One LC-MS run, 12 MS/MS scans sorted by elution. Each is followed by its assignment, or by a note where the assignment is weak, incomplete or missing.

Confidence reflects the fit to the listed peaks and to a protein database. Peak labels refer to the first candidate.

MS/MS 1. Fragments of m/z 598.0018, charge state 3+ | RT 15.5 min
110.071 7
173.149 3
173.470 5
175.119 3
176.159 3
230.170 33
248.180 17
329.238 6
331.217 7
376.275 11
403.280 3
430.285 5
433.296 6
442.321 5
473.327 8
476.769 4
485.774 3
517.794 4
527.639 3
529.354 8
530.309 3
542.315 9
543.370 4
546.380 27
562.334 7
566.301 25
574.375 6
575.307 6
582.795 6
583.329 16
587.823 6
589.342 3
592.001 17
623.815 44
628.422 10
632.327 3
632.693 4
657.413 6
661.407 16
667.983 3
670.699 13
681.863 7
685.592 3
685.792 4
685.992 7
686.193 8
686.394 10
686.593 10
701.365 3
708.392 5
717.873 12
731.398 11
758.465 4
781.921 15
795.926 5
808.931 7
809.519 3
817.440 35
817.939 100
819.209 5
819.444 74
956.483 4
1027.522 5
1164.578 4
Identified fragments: none made
Interpretation: none found
Measured neutral mass: 1790.984 Da

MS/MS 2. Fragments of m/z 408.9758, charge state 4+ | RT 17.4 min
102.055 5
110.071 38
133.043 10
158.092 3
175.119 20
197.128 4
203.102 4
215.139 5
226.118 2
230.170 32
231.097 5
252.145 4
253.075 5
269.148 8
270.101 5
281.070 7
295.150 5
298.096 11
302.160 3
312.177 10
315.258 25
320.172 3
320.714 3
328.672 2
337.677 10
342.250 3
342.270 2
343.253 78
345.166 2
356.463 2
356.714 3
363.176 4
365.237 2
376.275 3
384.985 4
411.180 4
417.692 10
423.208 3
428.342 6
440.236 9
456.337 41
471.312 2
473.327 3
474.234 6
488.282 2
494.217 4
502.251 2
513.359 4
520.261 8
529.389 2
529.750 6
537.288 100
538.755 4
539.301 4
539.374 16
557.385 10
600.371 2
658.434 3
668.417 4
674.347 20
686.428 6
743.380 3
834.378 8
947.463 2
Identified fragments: 175.119 y1 +R, 312.177 y2 +H, 440.236 y3 +Q, 537.288 y4 +P, 269.148 y4^2+, 674.347 y5 +H, 337.677 y5^2+, 834.378 y6 +C(+57.02), 417.692 y6^2+, 947.463 y7 +L, 474.234 y7^2+, 538.755 y8^2+ +E, 343.253 b1 +(+229.16)-L, 456.337 b2 +L, 557.385 b3 +T, 686.428 b4 +E, 158.092 y1-17, 295.150 y2-17, 423.208 y3-17, 520.261 y4-17, 529.750 y8-18^2+, 539.374 b3-18, 668.417 b4-18, 315.258 a1, 428.342 a2, 529.389 a3, 658.434 a4, 197.128 internal-LT-18, 203.102 internal-TE-28, 215.139 internal-LT, 226.118 internal-PQ, 231.097 internal-TE, 270.101 internal-C(+57.02)H-28, 298.096 internal-C(+57.02)H, 363.176 internal-HPQ, 411.180 internal-LC(+57.02)H, 102.055 imm(E), 110.071 imm(H), 133.043 imm(C(cam)), 230.170 cleaved tag
Interpretation: (+229.16)-LLTELC(+57.02)HPQHR
Probability: 85%
Alternatives: (+229.16)-LLTEIC(+57.02)HPQHR - 15%
The sequence fits with Ile and with Leu.
Monoisotopic mass: 1631.8769 Da | Precursor error: -1.7 ppm | Backbone bonds with an ion: 10 of 10 | Measured neutral mass: 1631.874 Da | Residues the ladder does not order: none

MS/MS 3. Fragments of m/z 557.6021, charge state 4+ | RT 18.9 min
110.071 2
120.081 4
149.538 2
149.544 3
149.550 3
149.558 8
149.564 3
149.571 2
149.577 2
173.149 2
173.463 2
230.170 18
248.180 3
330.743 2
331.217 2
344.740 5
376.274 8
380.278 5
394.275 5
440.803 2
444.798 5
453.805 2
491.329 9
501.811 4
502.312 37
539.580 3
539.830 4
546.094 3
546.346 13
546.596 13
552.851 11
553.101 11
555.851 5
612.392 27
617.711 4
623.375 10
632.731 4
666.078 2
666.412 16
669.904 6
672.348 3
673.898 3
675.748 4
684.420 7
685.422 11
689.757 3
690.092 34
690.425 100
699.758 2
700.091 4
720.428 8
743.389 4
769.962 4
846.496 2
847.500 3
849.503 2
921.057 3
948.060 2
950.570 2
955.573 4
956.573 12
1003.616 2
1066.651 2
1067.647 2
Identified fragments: 376.274 y1 +K(+229.16), 440.803 y3^2+ +FK(+229.16), 491.329 y4^2+ +T, 555.851 y5^2+ +E, 612.392 y6^2+ +I, 669.904 y7^2+ +D, 720.428 y8^2+ +T, 769.962 y9^2+ +V, 632.731 y10^3+ +K(+229.16), 331.217 b1 +(+229.16)-T, 344.740 b2^2+ +K(+229.16), 394.275 b3^2+ +V, 444.798 b4^2+ +T, 1003.616 b5 +D, 502.312 b5^2+, 623.375 b7^2+ +IE, 673.898 b8^2+ +T, 617.711 b10^3+ +FK(+229.16), 552.851 parent-18^4+, 120.081 imm(F), 230.170 cleaved tag, 553.101 parent-18^4+ isotope
Interpretation: (+229.16)-TK(+229.16)VTDIETFK(+229.16)K(+229.16) selected as M+1
Probability: 99%
Alternatives: none found
Monoisotopic mass: 2225.3806 Da | Backbone bonds with an ion: 9 of 10 | From protein: Elongation factor Tu (CTHT_0065730, G0SGB5) | Measured neutral mass: 2226.379 Da (M+1 peak) | Residues the ladder does not order: F9-K10

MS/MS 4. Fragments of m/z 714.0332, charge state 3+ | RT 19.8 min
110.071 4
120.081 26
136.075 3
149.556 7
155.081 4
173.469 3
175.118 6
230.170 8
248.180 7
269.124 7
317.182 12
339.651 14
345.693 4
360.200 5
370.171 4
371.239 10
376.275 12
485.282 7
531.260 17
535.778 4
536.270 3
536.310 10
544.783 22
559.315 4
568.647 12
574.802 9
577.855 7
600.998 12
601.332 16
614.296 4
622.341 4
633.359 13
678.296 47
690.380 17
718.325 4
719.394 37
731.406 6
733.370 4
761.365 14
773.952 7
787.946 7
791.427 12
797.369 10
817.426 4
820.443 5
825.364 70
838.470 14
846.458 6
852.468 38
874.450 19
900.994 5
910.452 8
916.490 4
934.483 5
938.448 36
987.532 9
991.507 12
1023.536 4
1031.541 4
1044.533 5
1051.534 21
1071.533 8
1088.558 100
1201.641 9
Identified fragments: 175.118 y1 +R, 371.239 y3 +PV, 485.282 y4 +N, 622.341 y5 +H, 719.394 y6 +P, 360.200 y6^2+, 820.443 y7 +T, 934.483 y8 +N, 991.507 y9 +G, 1088.558 y10 +P, 544.783 y10^2+, 1201.641 y11 +L, 731.406 y13^2+ +FL, 531.260 b3 +(+229.16)-EGD, 678.296 b4 +M(+15.99), 825.364 b5 +F, 938.448 b6 +L, 1051.534 b7 +L, 1071.533 y10-17, 535.778 y10-18^2+, 536.270 y10-17^2+, 614.296 b4-64, 761.365 b5-64, 874.450 b6-64, 987.532 b7-64, 797.369 a5, 910.452 a6, 1023.536 a7, 155.081 internal-PG, 269.124 internal-PGN, 370.171 internal-PGNT, 110.071 imm(H), 120.081 imm(F), 230.170 cleaved tag
Interpretation: (+229.16)-EGDM(+15.99)FLLPGNTPHNPVR selected as M+1
Probability: 99%
Alternatives: none found
Monoisotopic mass: 2138.0782 Da | Backbone bonds with an ion: 13 of 16 | From protein: 3-hydroxyanthranilate 3,4-dioxygenase (BNA1, G0SCC1) | Measured neutral mass: 2139.078 Da (M+1 peak) | Residues the ladder does not order: E1-D3, P15-V16

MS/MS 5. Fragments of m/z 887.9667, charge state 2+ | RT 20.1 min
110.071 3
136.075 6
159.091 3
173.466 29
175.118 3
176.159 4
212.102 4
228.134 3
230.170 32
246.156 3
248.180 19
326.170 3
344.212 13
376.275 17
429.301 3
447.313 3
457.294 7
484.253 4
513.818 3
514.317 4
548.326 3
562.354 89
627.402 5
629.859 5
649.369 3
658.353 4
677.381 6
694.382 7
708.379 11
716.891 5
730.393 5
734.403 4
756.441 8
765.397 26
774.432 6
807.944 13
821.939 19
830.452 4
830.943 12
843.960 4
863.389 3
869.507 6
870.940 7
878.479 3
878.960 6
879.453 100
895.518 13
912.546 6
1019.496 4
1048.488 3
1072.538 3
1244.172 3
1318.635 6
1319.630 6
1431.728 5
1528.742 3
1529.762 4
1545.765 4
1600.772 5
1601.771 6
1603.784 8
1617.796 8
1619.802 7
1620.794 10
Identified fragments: 863.389 y7, 1019.496 y8 +R, 1318.635 y11 +GLE, 1431.728 y12 +L, 344.212 b1 +(+229.16)-N, 457.294 b2 +L, 514.317 b3 +G, 627.402 b4 +L, 756.441 b5 +E, 912.546 b6 +R, 708.379 b10^2+, 765.397 b11^2+ +N, 821.939 b12^2+ +L, 228.134 y2-18, 895.518 b6-17, 429.301 a2, 878.960 parent-18^2+, 879.453 parent-17^2+, 136.075 imm(Y), 230.170 cleaved tag, 1319.630 y11 isotope
Interpretation: (+229.16)-NLGLERPNYENLN
Probability: 99%
Alternatives: none found
Monoisotopic mass: 1773.9213 Da | Precursor error: -1.4 ppm | Backbone bonds with an ion: 9 of 12 | From protein: Tubulin alpha chain (CTHT_0015250, G0S1Y1) | Measured neutral mass: 1773.919 Da | Residues the ladder does not order: P7-E10

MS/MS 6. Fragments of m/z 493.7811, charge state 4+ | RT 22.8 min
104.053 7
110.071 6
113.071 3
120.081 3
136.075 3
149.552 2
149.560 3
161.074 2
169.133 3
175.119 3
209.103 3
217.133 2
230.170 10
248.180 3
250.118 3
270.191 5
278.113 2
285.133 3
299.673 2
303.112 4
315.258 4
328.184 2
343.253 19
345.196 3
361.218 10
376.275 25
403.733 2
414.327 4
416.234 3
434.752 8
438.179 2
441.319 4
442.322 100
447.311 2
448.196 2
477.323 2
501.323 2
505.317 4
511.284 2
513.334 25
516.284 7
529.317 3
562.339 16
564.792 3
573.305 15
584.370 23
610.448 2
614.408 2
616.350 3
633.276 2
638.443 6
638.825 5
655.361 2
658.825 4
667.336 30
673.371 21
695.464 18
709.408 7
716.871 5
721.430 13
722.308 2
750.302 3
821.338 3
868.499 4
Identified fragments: 376.275 y1 +K(+229.16), 513.334 y2 +H, 584.370 y3 +A, 721.430 y4 +H, 361.218 y4^2+, 868.499 y5 +F, 434.752 y5^2+, 516.284 y6^2+ +Y, 573.305 y7^2+ +N, 638.825 y8^2+ +M, 667.336 y9^2+ +G, 716.871 y10^2+ +V, 343.253 b1 +(+229.16)-I, 442.322 b2 +V, 638.443 b4 +PV, 695.464 b5 +G, 564.792 y7-17^2+, 658.825 y9-17^2+, 315.258 a1, 414.327 a2, 610.448 a4, 209.103 internal-HA, 250.118 internal-NY-28, 278.113 internal-NY, 285.133 internal-FH, 303.112 internal-GMN, 448.196 internal-YFH, 104.053 imm(M), 110.071 imm(H), 120.081 imm(F), 136.075 imm(Y), 230.170 cleaved tag
Interpretation: (+229.16)-IVPVGMNYFHAHK(+229.16) selected as M+1
Probability: 99%
Alternatives: none found
Monoisotopic mass: 1970.0966 Da | Backbone bonds with an ion: 12 of 12 | From protein: Glycerol-3-phosphate O-acyltransferase-like protein (CTHT_0041240, G0SA73) | Measured neutral mass: 1971.095 Da (M+1 peak) | Residues the ladder does not order: none

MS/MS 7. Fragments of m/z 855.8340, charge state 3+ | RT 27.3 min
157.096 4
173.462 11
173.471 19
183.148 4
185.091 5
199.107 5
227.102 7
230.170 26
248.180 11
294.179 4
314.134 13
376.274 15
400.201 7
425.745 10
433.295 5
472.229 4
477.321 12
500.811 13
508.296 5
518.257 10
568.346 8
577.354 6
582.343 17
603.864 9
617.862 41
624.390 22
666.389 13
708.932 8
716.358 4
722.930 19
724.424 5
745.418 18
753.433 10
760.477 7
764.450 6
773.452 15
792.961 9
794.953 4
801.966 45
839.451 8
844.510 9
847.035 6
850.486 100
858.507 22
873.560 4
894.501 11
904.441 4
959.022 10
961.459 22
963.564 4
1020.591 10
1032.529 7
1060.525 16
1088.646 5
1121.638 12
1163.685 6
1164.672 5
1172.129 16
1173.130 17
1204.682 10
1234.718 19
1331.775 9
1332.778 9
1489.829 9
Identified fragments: 376.274 y1 +K(+229.16), 477.321 y2 +T, 624.390 y3 +F, 753.433 y4 +E, 850.486 y5 +P, 425.745 y5^2+, 963.564 y6 +L, 1020.591 y7 +G, 1121.638 y8 +T, 500.811 b4^2+, 1163.685 b5 +Y, 582.343 b5^2+, 1234.718 b6 +A, 617.862 b6^2+, 1331.775 b7 +P, 666.389 b7^2+, 722.930 b8^2+ +I, 773.452 b9^2+ +T, 801.966 b10^2+ +G, 858.507 b11^2+ +L, 764.450 b9-18^2+, 792.961 b10-18^2+, 199.107 internal-PE-28, 227.102 internal-PE, 230.170 cleaved tag, 1332.778 b7 isotope
Interpretation: (+229.16)-LNK(+229.16)E(+57.02)YAPITGLPEFTK(+229.16)
Probability: 70%
Alternatives: none found
Measured neutral mass: 2564.480 Da

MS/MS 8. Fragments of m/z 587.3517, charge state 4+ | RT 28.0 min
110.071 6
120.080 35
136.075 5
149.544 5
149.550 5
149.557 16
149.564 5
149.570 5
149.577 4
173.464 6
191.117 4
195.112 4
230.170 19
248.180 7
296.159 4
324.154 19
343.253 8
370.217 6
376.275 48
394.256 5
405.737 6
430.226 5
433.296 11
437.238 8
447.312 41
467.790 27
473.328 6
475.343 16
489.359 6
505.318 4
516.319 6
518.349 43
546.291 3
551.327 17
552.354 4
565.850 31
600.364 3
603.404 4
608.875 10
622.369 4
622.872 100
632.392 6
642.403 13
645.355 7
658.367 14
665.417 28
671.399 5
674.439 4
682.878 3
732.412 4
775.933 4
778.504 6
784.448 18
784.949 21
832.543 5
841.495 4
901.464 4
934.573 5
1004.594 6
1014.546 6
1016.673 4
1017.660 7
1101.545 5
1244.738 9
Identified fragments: 376.275 y1 +K(+229.16), 447.312 y2 +A, 518.349 y3 +A, 665.417 y4 +F, 778.504 y5 +L, 1004.594 y7 +PE, 551.327 y8^2+ +P, 394.256 b3^2+ +(+229.16)-AK(+229.16)E, 934.573 b4 +F, 467.790 b4^2+, 516.319 b5^2+ +P, 565.850 b6^2+ +V, 1244.738 b7 +N, 622.872 b7^2+, 671.399 b8^2+ +P, 784.448 b10^2+ +PE, 775.933 b10-17^2+, 195.112 internal-PP, 324.154 internal-PPE, 437.238 internal-PPEL, 120.080 imm(F), 230.170 cleaved tag, 784.949 b10^2+ isotope
Interpretation: (+229.16)-AK(+229.16)EFPVNPPELFAAK(+229.16) selected as M+1
Probability: 99%
Alternatives: none found
Monoisotopic mass: 2344.3763 Da | Backbone bonds with an ion: 11 of 14 | From protein: Uricase (CTHT_0071370, G0SFM4) | Measured neutral mass: 2345.378 Da (M+1 peak) | Residues the ladder does not order: A1-E3, P9-E10

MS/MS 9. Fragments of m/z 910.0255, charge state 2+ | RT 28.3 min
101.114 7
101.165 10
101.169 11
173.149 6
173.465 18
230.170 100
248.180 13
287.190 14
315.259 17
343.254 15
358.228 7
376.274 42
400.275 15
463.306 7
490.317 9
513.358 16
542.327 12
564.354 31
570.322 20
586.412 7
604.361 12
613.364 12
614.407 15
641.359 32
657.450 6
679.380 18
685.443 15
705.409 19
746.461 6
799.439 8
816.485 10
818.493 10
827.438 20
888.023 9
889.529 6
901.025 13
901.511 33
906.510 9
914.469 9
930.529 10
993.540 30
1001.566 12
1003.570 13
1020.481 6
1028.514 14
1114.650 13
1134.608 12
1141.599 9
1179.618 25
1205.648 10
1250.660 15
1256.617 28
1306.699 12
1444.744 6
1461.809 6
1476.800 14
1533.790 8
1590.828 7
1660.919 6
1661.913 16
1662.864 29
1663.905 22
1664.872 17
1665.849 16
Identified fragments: 376.274 y1 +K(+229.16), 490.317 y2 +N, 604.361 y3 +N, 705.409 y4 +T, 818.493 y5 +L, 889.529 y6 +A, 1003.570 y7 +N, 1134.608 y8 +M, 1205.648 y9 +A, 1306.699 y10 +T, 1476.800 y12 +GL, 343.254 b1 +(+229.16)-I, 400.275 b2 +G, 513.358 b3 +L, 614.407 b4 +T, 685.443 b5 +A, 816.485 b6 +M, 930.529 b7 +N, 1001.566 b8 +A, 1114.650 b9 +L, 315.259 a1, 586.412 a4, 657.450 a5, 901.025 parent-18^2+, 901.511 parent-17^2+, 230.170 cleaved tag
Interpretation: (+229.16)-IGLTAMNALTNNK(+229.16)
Probability: 99%
Alternatives: none found
Monoisotopic mass: 1818.0439 Da | Precursor error: -4.1 ppm | Backbone bonds with an ion: 12 of 12 | From protein: Uncharacterized protein (CTHT_0068470, G0SH28) | Measured neutral mass: 1818.036 Da | Residues the ladder does not order: none

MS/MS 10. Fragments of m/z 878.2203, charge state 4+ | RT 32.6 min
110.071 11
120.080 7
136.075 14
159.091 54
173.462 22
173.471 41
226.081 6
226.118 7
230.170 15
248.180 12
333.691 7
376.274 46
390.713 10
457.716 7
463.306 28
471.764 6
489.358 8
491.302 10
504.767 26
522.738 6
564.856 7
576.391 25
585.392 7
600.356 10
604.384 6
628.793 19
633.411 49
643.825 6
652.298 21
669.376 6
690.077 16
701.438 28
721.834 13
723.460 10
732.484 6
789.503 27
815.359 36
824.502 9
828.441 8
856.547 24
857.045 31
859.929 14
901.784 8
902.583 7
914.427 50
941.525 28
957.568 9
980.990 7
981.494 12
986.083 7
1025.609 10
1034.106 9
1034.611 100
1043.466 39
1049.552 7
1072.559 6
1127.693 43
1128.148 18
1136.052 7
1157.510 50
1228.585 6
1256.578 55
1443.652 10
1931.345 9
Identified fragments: 376.274 y1 +K(+229.16), 463.306 y2 +S, 576.391 y3 +L, 633.411 y4 +G, 732.484 y5 +V, 789.503 y6 +G, 902.583 y7 +L, 1127.693 y10 +PGA, 856.547 y13^2+ +NK(+229.16)I, 957.568 y15^2+ +SN(+0.98), 986.083 y16^2+ +G, 1034.611 y17^2+ +P, 690.077 y17^3+, 652.298 b3 +(+229.16)-FC(+57.02)D, 815.359 b4 +Y, 914.427 b5 +V, 1043.466 b6 +E, 1157.510 b7 +N, 1256.578 b8 +V, 1025.609 y17-18^2+, 1228.585 a8, 226.118 internal-PGA, 585.392 internal-NK(+229.16)I, 828.441 internal-PGSN(+0.98)NK(+229.16), 120.080 imm(F), 136.075 imm(Y), 159.091 imm(W), 230.170 cleaved tag, 857.045 y13^2+ isotope
Interpretation: (+229.16)-FC(+57.02)DYVENVWPGSN(+0.98)NK(+229.16)IPGALGVGLSK(+229.16)
Probability: 70%
Alternatives: (+229.16)-FC(+57.02)DYVENVWPGSNN(+0.98)K(+229.16)IPGALGVGLSK(+229.16) - 25%
The site of the modification is ambiguous.
From protein: Serine-type peptidase-like protein (CTHT_0045610, G0S9E9) | Measured neutral mass: 3508.852 Da

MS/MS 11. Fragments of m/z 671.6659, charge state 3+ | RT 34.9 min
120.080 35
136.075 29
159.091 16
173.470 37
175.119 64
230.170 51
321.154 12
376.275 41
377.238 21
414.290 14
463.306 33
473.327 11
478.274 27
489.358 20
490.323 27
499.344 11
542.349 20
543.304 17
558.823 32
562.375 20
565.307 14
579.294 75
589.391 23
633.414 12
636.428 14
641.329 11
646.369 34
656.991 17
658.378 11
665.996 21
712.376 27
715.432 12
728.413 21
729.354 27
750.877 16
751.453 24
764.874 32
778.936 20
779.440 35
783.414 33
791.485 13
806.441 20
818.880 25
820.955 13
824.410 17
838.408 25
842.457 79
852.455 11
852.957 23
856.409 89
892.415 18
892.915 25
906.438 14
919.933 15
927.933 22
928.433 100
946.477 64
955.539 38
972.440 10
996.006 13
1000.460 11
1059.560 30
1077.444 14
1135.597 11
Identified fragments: 175.119 y1 +R, 856.409 y6, 818.880 y13^2+, 377.238 b1 +(+229.16)-F, 490.323 b2 +L, 589.391 b3 +V, 806.441 b5 +GC(+57.02), 321.154 y2-17, 1077.444 y8-17, 665.996 parent-17^3+, 120.080 imm(F), 136.075 imm(Y), 159.091 imm(W), 230.170 cleaved tag
Interpretation: (+229.16)-FLVGC(+57.02)ITDWNAFYR and a sodium ion in place of a proton (+21.982 Da), position not fixed by the fragments
Probability: 40%
Alternatives: none found
Measured neutral mass: 2011.976 Da

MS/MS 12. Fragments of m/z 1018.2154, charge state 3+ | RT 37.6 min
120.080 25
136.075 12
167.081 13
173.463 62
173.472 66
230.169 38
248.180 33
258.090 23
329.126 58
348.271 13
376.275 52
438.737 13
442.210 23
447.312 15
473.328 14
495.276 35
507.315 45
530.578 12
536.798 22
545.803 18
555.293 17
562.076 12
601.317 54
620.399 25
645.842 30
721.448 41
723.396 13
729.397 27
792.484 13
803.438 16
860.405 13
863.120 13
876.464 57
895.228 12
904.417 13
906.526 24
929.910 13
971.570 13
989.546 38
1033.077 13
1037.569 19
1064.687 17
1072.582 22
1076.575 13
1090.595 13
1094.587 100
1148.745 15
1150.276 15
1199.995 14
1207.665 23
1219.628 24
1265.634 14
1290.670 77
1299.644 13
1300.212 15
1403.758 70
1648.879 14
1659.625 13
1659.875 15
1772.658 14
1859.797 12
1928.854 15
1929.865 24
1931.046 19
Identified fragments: 376.275 y1 +K(+229.16), 507.315 y2 +M, 620.399 y3 +L, 721.448 y4 +T, 792.484 y5 +A, 906.526 y6 +N, 1037.569 y7 +M, 1094.587 y8 +G, 1207.665 y9 +L, 1648.879 y13, 729.397 b4, 876.464 b5 +F, 989.546 b6 +L, 1090.595 b7 +T, 1219.628 b8 +E, 1290.670 b9 +A, 1403.758 b10 +L, 1076.575 y8-18, 1072.582 b7-18, 258.090 internal-PC(+57.02), 329.126 internal-PC(+57.02)A, 442.210 internal-ALPC(+57.02), 555.293 internal-PC(+57.02)ALL, 120.080 imm(F), 230.169 cleaved tag
Interpretation: (+229.16)-IEQEFLTEALPC(+57.02)ALLGMNATLMK(+229.16) selected as M+1
Probability: 99%
Alternatives: none found
Monoisotopic mass: 3050.6260 Da | Backbone bonds with an ion: 16 of 22 | From protein: ribonucleoside-diphosphate reductase (CTHT_0071060, G0SFJ5) | Measured neutral mass: 3051.624 Da (M+1 peak) | Residues the ladder does not order: I1-E4, P11-L14

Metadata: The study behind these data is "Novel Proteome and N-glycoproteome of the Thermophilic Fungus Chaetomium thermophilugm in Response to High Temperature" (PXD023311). Sampled organism(s): Thermochaetoides thermophila. Sample conditions: strain: CGMCC 3.17990; material: mycelium; medium: CCM medium; time: 3 days growth; temperature: 30, 50 and 55 °C mixed in one TMT set; fraction: 16. Proteolytic enzyme: trypsin. The mass spectrometer used was Q Exactive Plus, with HCD as the fragmentation method.